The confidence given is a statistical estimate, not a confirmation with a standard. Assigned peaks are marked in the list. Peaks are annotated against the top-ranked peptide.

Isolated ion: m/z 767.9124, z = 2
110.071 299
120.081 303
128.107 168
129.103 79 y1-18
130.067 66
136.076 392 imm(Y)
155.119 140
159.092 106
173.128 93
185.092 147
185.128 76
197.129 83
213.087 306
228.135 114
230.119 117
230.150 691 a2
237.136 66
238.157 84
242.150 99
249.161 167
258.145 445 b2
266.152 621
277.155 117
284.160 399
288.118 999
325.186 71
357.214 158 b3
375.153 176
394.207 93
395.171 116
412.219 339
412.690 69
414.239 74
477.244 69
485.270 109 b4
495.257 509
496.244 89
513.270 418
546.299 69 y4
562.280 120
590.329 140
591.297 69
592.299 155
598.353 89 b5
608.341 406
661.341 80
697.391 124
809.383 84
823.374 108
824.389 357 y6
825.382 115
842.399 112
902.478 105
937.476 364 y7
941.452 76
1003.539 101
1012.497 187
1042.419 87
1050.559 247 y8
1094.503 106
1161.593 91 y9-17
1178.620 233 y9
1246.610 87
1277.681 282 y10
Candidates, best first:
- [Carbamidomethyl]-SIVQIIYDENRK	30%
- [Carbamidomethyl]-SLVQIIYDENRK	30%
- something else	40%
Observed mass: 1533.810 Da

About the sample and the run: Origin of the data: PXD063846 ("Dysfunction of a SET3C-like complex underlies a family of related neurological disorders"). Sample source (organism): Mus musculus. The sample: strain: Flp-In T-REx 293; material: cells; genotype: TBLR1 knockout; treatment: bait: wild-type TBLR1-mCherry. Digest: trypsin. Fragmentation by HCD.